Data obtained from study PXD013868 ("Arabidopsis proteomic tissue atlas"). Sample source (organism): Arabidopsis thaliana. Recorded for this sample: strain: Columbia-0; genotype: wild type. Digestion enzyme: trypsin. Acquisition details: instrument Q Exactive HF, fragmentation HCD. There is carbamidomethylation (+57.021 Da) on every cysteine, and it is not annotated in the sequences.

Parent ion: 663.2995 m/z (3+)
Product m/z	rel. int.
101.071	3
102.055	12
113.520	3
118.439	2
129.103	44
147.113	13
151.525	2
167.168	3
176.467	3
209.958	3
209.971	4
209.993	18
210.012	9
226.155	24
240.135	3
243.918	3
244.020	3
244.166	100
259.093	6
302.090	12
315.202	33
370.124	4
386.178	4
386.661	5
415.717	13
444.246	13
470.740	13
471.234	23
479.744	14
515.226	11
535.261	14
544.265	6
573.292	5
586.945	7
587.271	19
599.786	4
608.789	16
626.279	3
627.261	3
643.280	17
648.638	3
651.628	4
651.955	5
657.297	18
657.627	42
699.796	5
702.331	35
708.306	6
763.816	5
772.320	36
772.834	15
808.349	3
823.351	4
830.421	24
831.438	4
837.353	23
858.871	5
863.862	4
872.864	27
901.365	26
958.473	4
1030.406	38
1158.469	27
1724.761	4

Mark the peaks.
147.11 is y(1) +K, 244.17 is y(2) +P, 315.20 is y(3) +A, 444.25 is y(4) +E, 573.29 is y(5) +E, 702.33 is y(6) +E, 830.42 is y(7) +K, 415.72 is y(7)++, 958.47 is y(8) +Q, 479.74 is y(8)++, 544.27 is y(9)++ +E, 608.79 is y(10)++ +E, 586.95 is y(14)+++, 386.18 is b(3) +NDR, 515.23 is b(4) +E, 643.28 is b(5) +Q, 772.32 is b(6) +E, 386.66 is b(6)++, 901.37 is b(7) +E, 1030.41 is b(8) +E, 1158.47 is b(9) +Q, 708.31 is b(11)++ +KE, 772.83 is b(12)++ +E, 837.35 is b(13)++ +E, 872.86 is b(14)++ +A, 129.10 is y(1)-H2O, 226.16 is y(2)-H2O, 470.74 is y(8)-H2O++, 471.23 is y(8)-NH3++, 535.26 is y(9)-H2O++, 599.79 is y(10)-H2O++, 699.80 is b(11)-NH3++, 763.82 is b(12)-H2O++, 863.86 is b(14)-H2O++, 657.30 is precursor-H2O+++, 657.63 is precursor-NH3+++, 259.09 is EE internal, 101.07 is imm. Q, 102.06 is imm. E

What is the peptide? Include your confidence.
#1 NDREQEEEQKEEEAPK	confident, 99%